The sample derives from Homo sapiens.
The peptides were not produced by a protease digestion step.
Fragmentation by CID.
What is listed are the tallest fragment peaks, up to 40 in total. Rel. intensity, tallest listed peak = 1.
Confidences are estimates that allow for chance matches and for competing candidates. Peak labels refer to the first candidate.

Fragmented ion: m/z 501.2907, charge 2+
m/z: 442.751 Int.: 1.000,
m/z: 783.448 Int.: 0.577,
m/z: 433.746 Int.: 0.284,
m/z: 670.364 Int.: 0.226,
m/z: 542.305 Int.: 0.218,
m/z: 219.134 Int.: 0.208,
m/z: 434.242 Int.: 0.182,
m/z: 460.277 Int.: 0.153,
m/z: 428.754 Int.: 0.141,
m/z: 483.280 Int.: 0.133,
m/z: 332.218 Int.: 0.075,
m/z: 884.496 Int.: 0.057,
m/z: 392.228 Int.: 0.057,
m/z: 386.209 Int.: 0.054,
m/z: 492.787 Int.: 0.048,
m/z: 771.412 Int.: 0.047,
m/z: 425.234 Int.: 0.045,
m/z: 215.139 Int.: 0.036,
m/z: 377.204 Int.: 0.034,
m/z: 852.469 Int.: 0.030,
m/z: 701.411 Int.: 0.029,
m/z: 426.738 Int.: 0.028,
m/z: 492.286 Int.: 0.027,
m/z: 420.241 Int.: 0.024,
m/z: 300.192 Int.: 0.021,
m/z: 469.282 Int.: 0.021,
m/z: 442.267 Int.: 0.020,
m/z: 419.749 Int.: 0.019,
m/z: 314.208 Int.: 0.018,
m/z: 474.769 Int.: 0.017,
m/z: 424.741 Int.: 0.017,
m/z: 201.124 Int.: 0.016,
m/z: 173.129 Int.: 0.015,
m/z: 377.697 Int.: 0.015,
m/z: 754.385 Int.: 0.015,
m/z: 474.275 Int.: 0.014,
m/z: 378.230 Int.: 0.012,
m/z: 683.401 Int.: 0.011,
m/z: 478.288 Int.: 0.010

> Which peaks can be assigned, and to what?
{"y2-H2O": 201.124, "TI internal": 215.139, "y2": 219.134, "y3-H2O": 314.208, "y3": 332.218, "b7++": 392.228, "b8-H2O++": 433.746, "b8-NH3++": 434.242, "y4-H2O": 442.267, "b8++": 442.751, "y4": 460.277, "precursor-H2O++": 492.286, "b5": 542.305, "b6": 670.364, "b7": 783.448, "b8": 884.496}

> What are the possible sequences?
GRNTIQITV
Reliability: secure, 99%
Next best: none in contention

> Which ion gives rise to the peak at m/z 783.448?
m/z 783.448 = b7; the first 7 residues (GRNTIQI), charge 1+.

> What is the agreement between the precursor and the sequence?
m/z calculated: 501.2905. Resulting error: +0.3 ppm.

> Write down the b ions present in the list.
b5, b6, b7 and b8.